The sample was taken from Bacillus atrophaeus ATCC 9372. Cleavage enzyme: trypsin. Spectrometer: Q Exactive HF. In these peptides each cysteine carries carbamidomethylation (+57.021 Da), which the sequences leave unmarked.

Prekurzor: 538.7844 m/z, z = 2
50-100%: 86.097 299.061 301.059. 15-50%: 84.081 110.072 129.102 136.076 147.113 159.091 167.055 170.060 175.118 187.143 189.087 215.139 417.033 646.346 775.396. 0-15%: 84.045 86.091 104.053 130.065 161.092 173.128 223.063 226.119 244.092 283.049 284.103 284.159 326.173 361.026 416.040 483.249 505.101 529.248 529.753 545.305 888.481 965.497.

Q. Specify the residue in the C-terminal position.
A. R, that is, arginine.

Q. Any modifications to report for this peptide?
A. No reportable modification.

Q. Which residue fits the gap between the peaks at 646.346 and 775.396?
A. The peaks are 129.050 apart, matching glutamate (E) with residue mass 129.043.

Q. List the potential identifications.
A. TSIETLQER
Match confidence: fairly confident
Other contenders: TSIEQITER (doubtful)

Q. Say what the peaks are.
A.
immonium E-H2O: 84.05
immonium L/I: 86.10
a2+: 161.09
y1+: 175.12
b2+: 189.09
b3-H2O+: 284.16
y4+: 545.31
y5+: 646.35
y6+: 775.40
y7+: 888.48

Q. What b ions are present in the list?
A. b2.